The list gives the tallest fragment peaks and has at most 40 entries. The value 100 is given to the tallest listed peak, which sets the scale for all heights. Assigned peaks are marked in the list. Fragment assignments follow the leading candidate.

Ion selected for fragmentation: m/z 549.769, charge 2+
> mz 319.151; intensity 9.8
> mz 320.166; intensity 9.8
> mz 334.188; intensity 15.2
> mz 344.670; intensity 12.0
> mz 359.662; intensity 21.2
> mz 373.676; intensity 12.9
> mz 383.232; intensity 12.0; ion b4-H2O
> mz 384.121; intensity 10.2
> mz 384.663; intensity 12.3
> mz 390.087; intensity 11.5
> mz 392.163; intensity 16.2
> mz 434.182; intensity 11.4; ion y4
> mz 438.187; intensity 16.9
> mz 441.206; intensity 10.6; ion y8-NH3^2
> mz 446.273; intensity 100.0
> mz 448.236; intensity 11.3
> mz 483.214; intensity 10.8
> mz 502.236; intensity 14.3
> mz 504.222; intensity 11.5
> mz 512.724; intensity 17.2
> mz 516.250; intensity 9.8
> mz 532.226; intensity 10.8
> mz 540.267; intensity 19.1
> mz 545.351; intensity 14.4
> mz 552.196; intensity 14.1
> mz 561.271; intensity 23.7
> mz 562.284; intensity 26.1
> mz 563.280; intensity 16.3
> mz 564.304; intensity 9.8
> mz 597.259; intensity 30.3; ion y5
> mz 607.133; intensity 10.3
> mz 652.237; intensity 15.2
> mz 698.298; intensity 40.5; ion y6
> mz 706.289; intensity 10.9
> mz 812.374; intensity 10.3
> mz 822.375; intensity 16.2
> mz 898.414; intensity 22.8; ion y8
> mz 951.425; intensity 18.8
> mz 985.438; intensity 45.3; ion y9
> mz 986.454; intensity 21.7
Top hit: ISSITYDDGK
Probability correct: 0.99
Mods: none
Elemental formula: C47H75N11O19
Intensity explained: 24%
Backbone bonds with an ion: 5 of 9
Species: Acetivibrio thermocellus

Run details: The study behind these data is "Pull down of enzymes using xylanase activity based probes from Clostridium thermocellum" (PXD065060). The sample was taken from Acetivibrio thermocellus DSM 2360. Conditions of this sample: strain: DSM 2360; material: secretome; medium: MTC medium with cellobiose. enzyme=trypsin. Measurements were performed with timsTOF HT as the instrument.